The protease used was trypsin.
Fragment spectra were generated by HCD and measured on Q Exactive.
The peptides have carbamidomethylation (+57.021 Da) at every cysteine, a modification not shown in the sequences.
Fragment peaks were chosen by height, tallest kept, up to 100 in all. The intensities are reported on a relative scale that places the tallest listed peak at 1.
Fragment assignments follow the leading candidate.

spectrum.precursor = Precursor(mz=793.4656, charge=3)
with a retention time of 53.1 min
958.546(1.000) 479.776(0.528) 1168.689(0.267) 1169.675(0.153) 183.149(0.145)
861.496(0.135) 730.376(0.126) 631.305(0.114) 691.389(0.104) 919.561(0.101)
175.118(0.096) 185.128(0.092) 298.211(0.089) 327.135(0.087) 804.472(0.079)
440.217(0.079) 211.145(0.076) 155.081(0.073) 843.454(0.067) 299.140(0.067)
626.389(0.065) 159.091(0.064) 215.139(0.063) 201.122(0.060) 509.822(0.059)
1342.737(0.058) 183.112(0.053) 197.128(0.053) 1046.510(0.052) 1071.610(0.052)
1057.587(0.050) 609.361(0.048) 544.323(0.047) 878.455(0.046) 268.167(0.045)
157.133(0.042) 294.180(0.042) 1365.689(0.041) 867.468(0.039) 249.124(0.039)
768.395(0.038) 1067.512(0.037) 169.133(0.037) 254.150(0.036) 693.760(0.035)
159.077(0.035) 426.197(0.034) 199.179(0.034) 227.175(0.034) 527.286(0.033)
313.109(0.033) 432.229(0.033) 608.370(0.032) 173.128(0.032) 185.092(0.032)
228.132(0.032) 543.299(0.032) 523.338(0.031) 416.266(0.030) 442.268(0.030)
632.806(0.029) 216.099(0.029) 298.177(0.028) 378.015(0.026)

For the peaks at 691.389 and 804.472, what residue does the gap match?
The observed gap, 113.083, agrees with the residue mass of leucine or isoleucine (L/I), 113.084.

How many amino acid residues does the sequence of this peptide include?
22 residues.

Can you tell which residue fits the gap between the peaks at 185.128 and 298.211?
Between the peaks lies a gap of 113.083, matching leucine or isoleucine (L/I), for which the residue mass is 113.084.

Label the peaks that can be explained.
175.118: y1 +R; 416.266: y3 +QL; 544.323: y4 +Q; 691.389: y5 +F; 804.472: y6 +L; 861.496: y7 +G; 958.546: y8 +P; 479.776: y8²⁺; 1071.610: y9 +I; 1168.689: y10 +P; 1342.737: y12 +SS; 185.128: b2 +LA; 298.211: b3 +I; 626.389: b6 +LNT; 527.286: y4-NH3; 608.370: b6-H2O; 609.361: b6-NH3; 919.561: b9-H2O; 157.133: a2; 155.081: internal PG; 173.128: internal TV-CO; 183.112: internal TV-H2O; 183.149: internal PL-CO; 185.092: internal SP; 197.128: internal LT-H2O; 199.179: internal IL-CO; 201.122: internal TV; 211.145: internal PL; 215.139: internal LT; 216.099: internal NT; 227.175: internal IL; 228.132: internal LN; 268.167: internal IPG; 298.177: internal SPI; 442.268: internal ILNT

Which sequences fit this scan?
{"LAILNTPLTVSSPIPGLFQQLR": 0.99}

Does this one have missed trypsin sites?
Zero.